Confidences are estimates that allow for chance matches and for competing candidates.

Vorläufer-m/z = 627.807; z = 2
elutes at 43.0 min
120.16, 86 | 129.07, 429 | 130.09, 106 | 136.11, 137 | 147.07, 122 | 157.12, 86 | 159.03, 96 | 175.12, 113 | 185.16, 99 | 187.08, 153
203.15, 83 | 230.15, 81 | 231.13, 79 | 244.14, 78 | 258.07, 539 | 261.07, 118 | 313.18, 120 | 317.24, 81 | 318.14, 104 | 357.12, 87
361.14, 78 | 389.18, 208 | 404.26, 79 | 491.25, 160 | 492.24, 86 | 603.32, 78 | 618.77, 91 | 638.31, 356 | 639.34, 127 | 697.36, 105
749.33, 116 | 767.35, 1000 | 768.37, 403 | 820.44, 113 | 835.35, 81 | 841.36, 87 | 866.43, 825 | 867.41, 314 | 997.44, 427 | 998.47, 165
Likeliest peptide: AGEMVEFSSGLK
Match probability: 99%
Other contenders: none
Monoisotopic mass: 1253.5962 Da
Order taken from the database: A1-G2, G10-L11
Explained peaks:
120.16 → F immonium
129.07 → b2
147.07 → y1
230.15 → a3
258.07 → b3
317.24 → y3
361.14 → a4
389.18 → b4
404.26 → y4
491.25 → y5
618.77 → precursor-H2O(2+)
638.31 → y6
639.34 → y6+i
749.33 → y7-H2O
767.35 → y7
768.37 → y7+i
866.43 → y8
867.41 → y8+i
997.44 → y9
998.47 → y9+i

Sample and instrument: Proteolysis was carried out with trypsin. Acquisition was done on Orbitrap Fusion. Low-resolution MS/MS; allow 0.5 m/z on fragment masses.